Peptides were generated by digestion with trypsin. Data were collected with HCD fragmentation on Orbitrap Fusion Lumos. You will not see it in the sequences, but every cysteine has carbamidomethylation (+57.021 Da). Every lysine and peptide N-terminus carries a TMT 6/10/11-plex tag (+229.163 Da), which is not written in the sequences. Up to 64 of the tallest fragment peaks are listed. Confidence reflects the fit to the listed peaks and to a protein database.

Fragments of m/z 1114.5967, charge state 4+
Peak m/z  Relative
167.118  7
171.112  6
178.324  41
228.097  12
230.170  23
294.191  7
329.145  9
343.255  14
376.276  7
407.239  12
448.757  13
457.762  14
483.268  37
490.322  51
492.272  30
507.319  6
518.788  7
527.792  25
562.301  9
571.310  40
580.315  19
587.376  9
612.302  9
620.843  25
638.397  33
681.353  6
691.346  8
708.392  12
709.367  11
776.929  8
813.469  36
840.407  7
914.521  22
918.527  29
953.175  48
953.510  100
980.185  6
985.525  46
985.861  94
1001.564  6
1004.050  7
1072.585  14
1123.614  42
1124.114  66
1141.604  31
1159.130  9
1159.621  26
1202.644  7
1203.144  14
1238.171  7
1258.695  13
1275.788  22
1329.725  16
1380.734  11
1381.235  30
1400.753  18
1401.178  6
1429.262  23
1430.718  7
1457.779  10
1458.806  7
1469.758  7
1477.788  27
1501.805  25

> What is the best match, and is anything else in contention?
{"IFPPETSASVAATPPPSTASAPAAVNSSASADKPLSNMK": 0.99}

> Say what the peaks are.
953.51,y25+++ M+1
985.86,y26+++ M+1
1124.11,y18++ M+1
490.32,b2
953.18,y25+++
985.53,y26+++
1123.61,y18++
813.47,b5
638.40,y7++
1141.60,b9-H2O
1381.24,y24++ M+1
918.53,y6
1477.79,y26++
1159.62,b9
1501.81,b13
230.17,cleaved tag
1429.26,y25++
914.52,b6
1275.79,y7
1400.75,b12
1329.73,b11
343.26,b1
1203.14,y20++ M+1
1072.59,b8
1258.70,b10
708.39,y4
1380.73,y24++
1159.13,y19++
587.38,b3
1238.17,y21++
376.28,y1
1004.05,y15++
1202.64,y20++
507.32,y2
171.11,int(VA)